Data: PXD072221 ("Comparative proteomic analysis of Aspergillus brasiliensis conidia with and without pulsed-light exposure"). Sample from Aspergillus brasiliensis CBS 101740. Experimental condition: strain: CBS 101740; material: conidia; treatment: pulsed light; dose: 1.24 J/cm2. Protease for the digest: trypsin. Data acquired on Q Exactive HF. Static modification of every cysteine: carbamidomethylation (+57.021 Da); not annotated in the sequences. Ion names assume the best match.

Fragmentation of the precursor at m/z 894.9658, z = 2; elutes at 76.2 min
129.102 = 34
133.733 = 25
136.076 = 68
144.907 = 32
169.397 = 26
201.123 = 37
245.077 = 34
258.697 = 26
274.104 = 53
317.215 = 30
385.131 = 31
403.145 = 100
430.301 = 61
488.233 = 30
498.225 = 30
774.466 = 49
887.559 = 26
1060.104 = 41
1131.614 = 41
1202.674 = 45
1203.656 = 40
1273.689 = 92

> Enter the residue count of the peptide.
Peptide length = 18 residues.

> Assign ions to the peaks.
| m/z | ion |
|---|---|
| 317.215 | y3 +GIK |
| 430.301 | y4 +I |
| 774.466 | y8 |
| 887.559 | y9 +L |
| 1131.614 | y11 +DE |
| 1202.674 | y12 +A |
| 1273.689 | y13 +A |
| 274.104 | b3 +SAD |
| 403.145 | b4 +E |
| 129.102 | y1-H2O |
| 385.131 | b4-H2O |
| 498.225 | b5-H2O |
| 201.123 | internal LS |
| 245.077 | internal DE |

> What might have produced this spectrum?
{"SADEIAADELSASVIGIK": 0.99}

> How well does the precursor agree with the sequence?
The m/z calculates to 894.9649, so the error is +1.0 ppm.

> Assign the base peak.
You are looking at b4 at m/z 403.145, which corresponds to the first 4 residues (SADE), charge 1+.

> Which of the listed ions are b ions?
b3 and b4.